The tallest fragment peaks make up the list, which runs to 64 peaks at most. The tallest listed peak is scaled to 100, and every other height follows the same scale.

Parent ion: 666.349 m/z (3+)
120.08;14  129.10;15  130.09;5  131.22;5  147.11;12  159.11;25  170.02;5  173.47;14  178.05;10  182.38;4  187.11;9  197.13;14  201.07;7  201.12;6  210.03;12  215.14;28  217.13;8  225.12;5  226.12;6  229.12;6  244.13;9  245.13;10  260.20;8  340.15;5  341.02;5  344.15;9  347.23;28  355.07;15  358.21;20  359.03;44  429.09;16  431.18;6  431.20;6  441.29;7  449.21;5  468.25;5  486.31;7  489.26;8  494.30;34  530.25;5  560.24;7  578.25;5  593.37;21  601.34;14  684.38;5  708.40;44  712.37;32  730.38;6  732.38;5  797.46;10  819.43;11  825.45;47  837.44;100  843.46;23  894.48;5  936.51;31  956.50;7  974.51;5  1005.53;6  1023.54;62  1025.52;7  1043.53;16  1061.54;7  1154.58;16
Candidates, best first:
1. EIDKPFLMSVEDVFSIK (almost certain)
Chemical formula: C92H145N19O28S | Theoretical neutral mass: 1996.0227 Da | Bond coverage: 11 of 16 | Measured neutral mass: 1996.025 Da
Assigned peaks:
120.08;14[immonium F]  129.10;15[y1-H2O+]  130.09;5[y1-NH3+]  131.22;5[n/a]  147.11;12[y1+]  159.11;25[internal SV-CO]  170.02;5[n/a]  173.47;14[n/a]  178.05;10[n/a]  182.38;4[n/a]  187.11;9[internal SV]  197.13;14[n/a]  201.07;7[n/a]  201.12;6[internal SI]  210.03;12[n/a]  215.14;28[a2+]  217.13;8[internal PF-CO]  225.12;5[b2-H2O+]  226.12;6[n/a]  229.12;6[internal ID]  244.13;9[internal DK]  245.13;10[internal PF]  260.20;8[y2+]  340.15;5[b3-H2O+]  341.02;5[n/a]  344.15;9[internal VED]  347.23;28[y3+]  355.07;15[n/a]  358.21;20[internal PFL]  359.03;44[n/a]  429.09;16[n/a]  431.18;6[internal SVED]  431.20;6[n/a]  441.29;7[n/a]  449.21;5[internal DVFS]  468.25;5[b4-H2O+]  486.31;7[internal KPFL]  489.26;8[internal PFLM]  494.30;34[y4+]  530.25;5[n/a]  560.24;7[n/a]  578.25;5[n/a]  593.37;21[y5+]  601.34;14[n/a]  684.38;5[n/a]  708.40;44[y6+]  712.37;32[b6-H2O+]  730.38;6[b6+]  732.38;5[n/a]  797.46;10[n/a]  819.43;11[y7-H2O+]  825.45;47[b7-H2O+]  837.44;100[y7+]  843.46;23[b7+]  894.48;5[n/a]  936.51;31[y8+]  956.50;7[b8-H2O+]  974.51;5[b8+]  1005.53;6[y9-H2O+]  1023.54;62[y9+]  1025.52;7[n/a]  1043.53;16[b9-H2O+]  1061.54;7[b9+]  1154.58;16[y10+]

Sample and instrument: The sample was taken from Candidatus Kuenenia stuttgartensis. Recorded for this sample: run type: fraction series; strain: CSTR1; material: cell extract; extract: size exclusion fraction F18 (0.5 mL); fraction: F18. Protein cleavage by trypsin. Data were collected with HCD fragmentation on Orbitrap Fusion.